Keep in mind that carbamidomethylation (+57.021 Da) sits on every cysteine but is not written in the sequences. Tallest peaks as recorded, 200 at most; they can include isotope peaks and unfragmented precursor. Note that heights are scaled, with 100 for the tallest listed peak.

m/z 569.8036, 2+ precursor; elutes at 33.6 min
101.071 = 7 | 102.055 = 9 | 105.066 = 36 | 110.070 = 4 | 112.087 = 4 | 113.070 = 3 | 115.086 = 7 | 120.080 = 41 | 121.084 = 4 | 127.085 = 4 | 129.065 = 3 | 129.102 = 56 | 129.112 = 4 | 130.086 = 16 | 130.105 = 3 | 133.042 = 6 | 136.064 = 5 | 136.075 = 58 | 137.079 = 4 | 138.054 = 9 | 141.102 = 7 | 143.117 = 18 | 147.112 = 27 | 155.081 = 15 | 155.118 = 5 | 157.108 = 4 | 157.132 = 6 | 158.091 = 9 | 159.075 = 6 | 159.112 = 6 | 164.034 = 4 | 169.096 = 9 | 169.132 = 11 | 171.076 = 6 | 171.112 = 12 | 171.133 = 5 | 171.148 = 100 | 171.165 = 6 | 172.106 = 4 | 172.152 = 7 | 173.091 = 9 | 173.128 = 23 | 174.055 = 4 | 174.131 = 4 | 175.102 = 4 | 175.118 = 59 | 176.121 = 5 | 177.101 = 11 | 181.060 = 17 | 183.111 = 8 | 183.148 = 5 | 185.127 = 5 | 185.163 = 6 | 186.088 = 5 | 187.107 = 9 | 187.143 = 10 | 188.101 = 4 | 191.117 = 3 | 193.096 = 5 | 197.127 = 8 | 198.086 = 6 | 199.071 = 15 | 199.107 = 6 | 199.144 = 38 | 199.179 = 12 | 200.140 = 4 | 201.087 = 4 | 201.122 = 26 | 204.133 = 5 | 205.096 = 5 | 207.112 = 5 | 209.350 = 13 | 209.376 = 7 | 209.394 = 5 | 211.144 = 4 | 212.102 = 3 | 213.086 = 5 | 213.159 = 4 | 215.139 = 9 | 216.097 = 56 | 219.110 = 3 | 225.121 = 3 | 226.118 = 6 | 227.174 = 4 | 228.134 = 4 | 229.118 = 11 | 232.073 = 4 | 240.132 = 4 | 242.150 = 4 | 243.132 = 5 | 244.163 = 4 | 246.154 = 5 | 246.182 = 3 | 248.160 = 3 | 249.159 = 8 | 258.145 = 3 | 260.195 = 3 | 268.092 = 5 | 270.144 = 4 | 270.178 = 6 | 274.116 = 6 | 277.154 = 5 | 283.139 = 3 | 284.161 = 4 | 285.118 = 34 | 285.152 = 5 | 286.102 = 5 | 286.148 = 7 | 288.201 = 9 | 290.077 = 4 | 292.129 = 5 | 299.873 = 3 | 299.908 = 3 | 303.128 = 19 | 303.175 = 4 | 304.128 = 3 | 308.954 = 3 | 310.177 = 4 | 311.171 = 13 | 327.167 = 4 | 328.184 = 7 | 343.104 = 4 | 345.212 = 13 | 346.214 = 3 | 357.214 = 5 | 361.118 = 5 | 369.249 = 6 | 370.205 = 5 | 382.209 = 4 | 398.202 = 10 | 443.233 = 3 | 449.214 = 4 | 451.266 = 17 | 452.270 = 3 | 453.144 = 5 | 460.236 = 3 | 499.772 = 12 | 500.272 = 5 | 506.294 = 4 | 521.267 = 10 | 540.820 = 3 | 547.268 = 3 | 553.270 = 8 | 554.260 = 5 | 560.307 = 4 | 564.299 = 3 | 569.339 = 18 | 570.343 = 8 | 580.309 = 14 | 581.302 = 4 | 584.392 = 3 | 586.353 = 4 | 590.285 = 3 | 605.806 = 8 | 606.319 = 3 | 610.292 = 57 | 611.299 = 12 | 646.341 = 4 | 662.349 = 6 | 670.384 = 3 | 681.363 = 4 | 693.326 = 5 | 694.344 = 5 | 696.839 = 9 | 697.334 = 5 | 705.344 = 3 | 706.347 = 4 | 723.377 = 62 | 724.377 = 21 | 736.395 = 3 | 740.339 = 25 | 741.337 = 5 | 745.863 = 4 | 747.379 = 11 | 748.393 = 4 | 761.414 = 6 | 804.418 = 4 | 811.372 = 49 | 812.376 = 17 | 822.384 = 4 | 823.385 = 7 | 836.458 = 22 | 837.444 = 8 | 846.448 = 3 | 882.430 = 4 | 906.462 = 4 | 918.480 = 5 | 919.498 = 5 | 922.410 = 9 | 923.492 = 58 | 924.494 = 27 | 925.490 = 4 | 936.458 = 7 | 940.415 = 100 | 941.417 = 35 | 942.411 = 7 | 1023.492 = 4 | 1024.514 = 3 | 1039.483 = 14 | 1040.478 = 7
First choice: SQSIIGSYGAR
Confidence: 90%
Modifications: none; Molecular formula: C48H79N15O17; Backbone bonds with an ion: 8 of 10; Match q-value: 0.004; Observed mass: 1137.593 Da
Assigned peaks: 175.118 y1, 246.154 y2, 303.175 y3, 553.270 y5, 610.292 y6, 723.377 y7, 836.458 y8, 923.492 y9, 216.097 b2, 303.128 b3, 157.108 y1-18, 158.091 y1-17, 286.148 y3-17, 449.214 y4-17, 706.347 y7-17, 906.462 y9-17, 198.086 b2-18, 199.071 b2-17, 285.118 b3-18, 286.102 b3-17, 398.202 b4-18, 188.101 a2, 240.132 internal IGS-18, 258.145 internal IGS, 292.129 internal YGA, 101.071 Q immonium, 112.087 R-17 immonium, 129.112 R immonium, 136.075 Y immonium, 137.079 Y immonium+i, 176.121 y1+i, 304.128 b3+i, 611.299 y6+i, 724.377 y7+i, 924.494 y9+i, 925.490 y9+2i

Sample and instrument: The digesting enzyme was trypsin. What were the spectra measured on? Q Exactive HF.